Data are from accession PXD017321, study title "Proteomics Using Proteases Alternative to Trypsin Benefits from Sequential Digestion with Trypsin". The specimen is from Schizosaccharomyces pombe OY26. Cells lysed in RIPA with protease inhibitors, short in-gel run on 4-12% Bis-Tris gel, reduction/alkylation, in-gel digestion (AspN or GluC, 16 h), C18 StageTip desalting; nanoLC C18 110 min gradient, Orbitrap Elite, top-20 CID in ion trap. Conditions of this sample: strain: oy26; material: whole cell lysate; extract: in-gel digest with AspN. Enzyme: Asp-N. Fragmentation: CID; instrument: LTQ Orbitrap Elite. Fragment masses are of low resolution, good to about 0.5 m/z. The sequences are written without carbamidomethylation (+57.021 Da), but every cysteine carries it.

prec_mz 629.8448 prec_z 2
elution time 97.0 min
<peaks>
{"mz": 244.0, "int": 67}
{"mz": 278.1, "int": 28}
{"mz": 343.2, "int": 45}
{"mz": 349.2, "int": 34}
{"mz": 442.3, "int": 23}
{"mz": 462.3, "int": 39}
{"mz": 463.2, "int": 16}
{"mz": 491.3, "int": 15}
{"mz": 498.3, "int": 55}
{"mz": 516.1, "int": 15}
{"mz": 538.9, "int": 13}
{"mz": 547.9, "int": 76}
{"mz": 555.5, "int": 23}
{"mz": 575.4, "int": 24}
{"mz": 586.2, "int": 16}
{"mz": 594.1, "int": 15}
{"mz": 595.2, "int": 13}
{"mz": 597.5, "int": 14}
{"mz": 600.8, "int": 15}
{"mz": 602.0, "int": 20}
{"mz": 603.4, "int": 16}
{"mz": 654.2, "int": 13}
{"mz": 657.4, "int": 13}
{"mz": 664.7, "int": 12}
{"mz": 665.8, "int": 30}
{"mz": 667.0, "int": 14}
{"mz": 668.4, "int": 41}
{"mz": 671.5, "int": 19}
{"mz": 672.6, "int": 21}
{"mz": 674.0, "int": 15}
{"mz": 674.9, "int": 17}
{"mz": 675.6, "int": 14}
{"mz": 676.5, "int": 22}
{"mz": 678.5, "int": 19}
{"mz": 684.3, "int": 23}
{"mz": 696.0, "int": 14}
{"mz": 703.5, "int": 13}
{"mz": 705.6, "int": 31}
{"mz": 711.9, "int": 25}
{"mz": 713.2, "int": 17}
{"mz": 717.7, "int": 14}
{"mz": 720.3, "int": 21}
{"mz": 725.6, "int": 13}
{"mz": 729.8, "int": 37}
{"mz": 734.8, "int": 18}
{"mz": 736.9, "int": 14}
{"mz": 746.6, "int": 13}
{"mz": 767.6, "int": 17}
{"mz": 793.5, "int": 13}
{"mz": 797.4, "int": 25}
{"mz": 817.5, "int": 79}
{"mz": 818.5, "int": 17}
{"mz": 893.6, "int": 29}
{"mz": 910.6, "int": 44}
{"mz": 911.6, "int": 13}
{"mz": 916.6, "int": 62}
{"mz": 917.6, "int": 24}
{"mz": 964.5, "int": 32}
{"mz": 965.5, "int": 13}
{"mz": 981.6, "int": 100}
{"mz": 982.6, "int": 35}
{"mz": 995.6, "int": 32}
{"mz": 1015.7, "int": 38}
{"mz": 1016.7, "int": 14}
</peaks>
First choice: DQVVNQLLAKM
Assignment confidence: 99%
Share of listed intensity explained: 50%; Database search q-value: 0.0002; Protein match: Vesicular-fusion protein sec18 (sec18, Q9P7Q4); Species: Schizosaccharomyces pombe; Order not shown by the fragments: D1-Q2, K10-M11
Assigned peaks: 981.6 b9; 817.5 y7; 244.0 b2; 916.6 y8; 343.2 b3; 910.6 b8; 462.3 y4; 1015.7 y9; 982.6 b9 isotope; 349.2 y3; 964.5 b9-NH3; 893.6 b8-NH3; 278.1 y2; 797.4 b7; 917.6 y8 isotope; 575.4 y5; 442.3 b4; 684.3 b6; 818.5 y7 isotope; 463.2 y4 isotope; 1016.7 y9 isotope; 965.5 b9-NH3 isotope; 703.5 y6; 911.6 b8 isotope